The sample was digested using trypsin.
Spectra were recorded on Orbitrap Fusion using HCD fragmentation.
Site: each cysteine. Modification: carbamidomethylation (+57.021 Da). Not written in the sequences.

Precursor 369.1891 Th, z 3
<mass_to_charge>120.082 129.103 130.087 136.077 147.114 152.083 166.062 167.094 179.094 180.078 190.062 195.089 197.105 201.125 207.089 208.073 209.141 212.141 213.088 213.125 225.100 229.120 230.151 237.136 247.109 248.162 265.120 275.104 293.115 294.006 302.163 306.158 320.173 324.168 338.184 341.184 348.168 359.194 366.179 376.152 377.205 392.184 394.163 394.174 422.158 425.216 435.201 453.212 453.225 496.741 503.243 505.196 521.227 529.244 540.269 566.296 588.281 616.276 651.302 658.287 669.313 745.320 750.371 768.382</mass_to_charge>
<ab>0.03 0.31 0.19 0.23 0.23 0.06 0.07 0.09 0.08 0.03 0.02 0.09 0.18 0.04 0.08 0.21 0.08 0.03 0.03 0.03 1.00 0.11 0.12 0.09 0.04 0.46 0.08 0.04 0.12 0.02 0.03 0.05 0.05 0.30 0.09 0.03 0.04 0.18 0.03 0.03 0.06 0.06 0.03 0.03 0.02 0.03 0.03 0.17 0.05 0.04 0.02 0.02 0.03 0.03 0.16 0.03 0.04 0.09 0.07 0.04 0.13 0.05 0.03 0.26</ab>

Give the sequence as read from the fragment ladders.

Precursor (3+) at m/z 369.1891: neutral mass 1104.545 Da.

y series, C-terminal residue first, counted from water plus a proton (19.018):
y1 147.114: +128.096 = K
y2 248.162: +101.048 = T
y3 377.205: +129.043 = E
y4 540.269: +163.064 = Y
y5 669.313: +129.044 = E
y6 768.382: +99.069 = V
What remains between the final y ion and the whole peptide (MH+)? 337.17 = a gap (residues unknown)

b ions in order from the N-terminus, measured from a proton (1.007):
b2 201.125: +200.118 = a gap that fits L/I + S, or T + V (order open)
b3 338.184: +137.059 = H
b5 566.296: +228.112 = a gap that fits D + L/I, or E + V, or M + P (order open)

What the steps support is [gap 200.118]HVEYETK; they leave the rest open.

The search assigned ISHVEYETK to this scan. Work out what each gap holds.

IS weighs 200.116, for the gap of 200.118.
The peptide's calculated mass is 1104.545 Da.

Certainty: 0.99
Ions assigned:
y_1: 147.114
y_2: 248.162
y_3: 377.205
y_4: 540.269
y_5: 669.313
y_6: 768.382
y_7²⁺: 453.225
y_8²⁺: 496.741
b_2: 201.125
b_3: 338.184
b_5: 566.296
y_1-H2O: 129.103
y_1-NH3: 130.087
y_2-H2O: 230.151
y_3-H2O: 359.194
y_5-H2O: 651.302
y_6-H2O: 750.371
b_3-H2O: 320.173
internal-SHV-H2O: 306.158
internal-SHV: 324.168
internal-HVE-H2O: 348.168
internal-HVE: 366.179
internal-YET-H2O: 376.152
internal-VEY: 392.184
internal-YET: 394.163
internal-EYE: 422.158
internal-SHVE: 453.212
internal-VEYE: 521.227
internal-HVEY: 529.244
imm(Y): 136.077